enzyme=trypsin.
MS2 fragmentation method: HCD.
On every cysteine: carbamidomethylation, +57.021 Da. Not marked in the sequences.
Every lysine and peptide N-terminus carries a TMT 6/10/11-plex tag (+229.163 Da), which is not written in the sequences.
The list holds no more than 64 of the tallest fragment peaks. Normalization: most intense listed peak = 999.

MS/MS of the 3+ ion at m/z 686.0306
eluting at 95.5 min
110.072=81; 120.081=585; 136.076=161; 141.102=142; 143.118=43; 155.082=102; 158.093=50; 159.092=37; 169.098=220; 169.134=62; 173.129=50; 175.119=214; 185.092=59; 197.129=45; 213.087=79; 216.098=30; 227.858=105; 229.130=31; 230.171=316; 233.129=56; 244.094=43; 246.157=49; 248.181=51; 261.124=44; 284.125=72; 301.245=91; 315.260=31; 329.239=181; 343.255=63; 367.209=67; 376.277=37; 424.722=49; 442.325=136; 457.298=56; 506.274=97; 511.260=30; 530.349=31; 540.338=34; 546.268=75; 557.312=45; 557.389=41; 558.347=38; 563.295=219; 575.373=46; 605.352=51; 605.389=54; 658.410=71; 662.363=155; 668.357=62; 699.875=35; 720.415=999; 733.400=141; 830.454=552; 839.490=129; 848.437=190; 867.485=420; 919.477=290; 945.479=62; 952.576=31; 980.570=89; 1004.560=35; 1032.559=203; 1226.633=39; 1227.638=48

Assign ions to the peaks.
imm F = 120.081 | imm Y = 136.076 | internal-PA-CO = 141.102 | internal-GP = 155.082 | y1-NH3 = 158.093 | internal-PA = 169.098 | y1 = 175.119 | internal-DP-CO = 185.092 | internal-DP = 213.087 | y2-NH3 = 229.130 | intact tag = 230.171 | internal-PY-CO = 233.129 | y2 = 246.157 | internal-PY = 261.124 | internal-DPA = 284.125 | a1 = 301.245 | b1 = 329.239 | b2 = 442.325 | y4 = 506.274 | y5-NH3 = 546.268 | y5 = 563.295 | b3 = 605.389 | y6 = 662.363 | b4 = 720.415 | y7 = 733.400 | y8 = 830.454 | a5 = 839.490 | b5 = 867.485 | y9 = 945.479 | a6 = 952.576 | b6 = 980.570 | b8 = 1226.633 | b8 M+1 = 1227.638

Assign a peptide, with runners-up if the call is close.
VLYDFIMDPAVGPYAR (confidence 99%)